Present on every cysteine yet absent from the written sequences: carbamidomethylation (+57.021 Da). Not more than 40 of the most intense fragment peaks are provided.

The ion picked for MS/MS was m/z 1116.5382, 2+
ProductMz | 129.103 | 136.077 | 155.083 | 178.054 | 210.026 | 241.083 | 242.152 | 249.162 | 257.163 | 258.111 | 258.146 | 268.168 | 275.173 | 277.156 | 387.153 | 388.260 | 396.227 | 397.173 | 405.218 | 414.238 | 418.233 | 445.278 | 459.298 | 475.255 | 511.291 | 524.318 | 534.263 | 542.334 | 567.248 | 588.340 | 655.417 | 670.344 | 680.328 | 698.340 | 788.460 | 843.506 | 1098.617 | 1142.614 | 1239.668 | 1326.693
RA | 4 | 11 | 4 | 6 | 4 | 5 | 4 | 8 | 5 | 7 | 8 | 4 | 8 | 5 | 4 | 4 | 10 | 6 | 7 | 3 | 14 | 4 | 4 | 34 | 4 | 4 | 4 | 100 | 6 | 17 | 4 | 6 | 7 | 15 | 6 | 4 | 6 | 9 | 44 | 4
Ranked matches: {"YLQEEENSPPSDSTIPGIQK": 0.99}
Modifications: none | Cleavages seen: 12 of 19 | Protein match: Threonylcarbamoyladenosine tRNA methylthiotransferase (CDKAL1, Q5VV42) | Location: 46-65 | Protein's organism: Homo sapiens | Observed mass: 2231.062 Da | Order taken from the database: Y1-L2, E5-N7, P10-D12, S13-T14, Q19-K20
Peak assignments: 275.173 [y2] | 388.260 [y3] | 445.278 [y4] | 542.334 [y5] | 655.417 [y6] | 843.506 [y8] | 1142.614 [y11] | 1239.668 [y12] | 1326.693 [y13] | 277.156 [b2] | 405.218 [b3] | 534.263 [b4] | 129.103 [y1-H2O] | 257.163 [y2-H2O] | 258.146 [y2-NH3] | 249.162 [a2] | 155.083 [internal PG] | 242.152 [internal LQ] | 258.111 [internal QE] | 268.168 [internal IPG] | 387.153 [internal QEE] | 396.227 [internal PGIQ] | 397.173 [internal PPSD] | 136.077 [imm Y]

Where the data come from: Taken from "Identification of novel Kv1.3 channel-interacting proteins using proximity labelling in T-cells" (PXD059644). Sampled organism(s): Homo sapiens. Recorded for this sample: strain: Jurkat clone E6-1; material: cells; medium: RPMI-1640 with 10% FBS. Digestion: trypsin. Spectra were acquired on Q Exactive. Note that fragments of known charge are reported as if singly charged.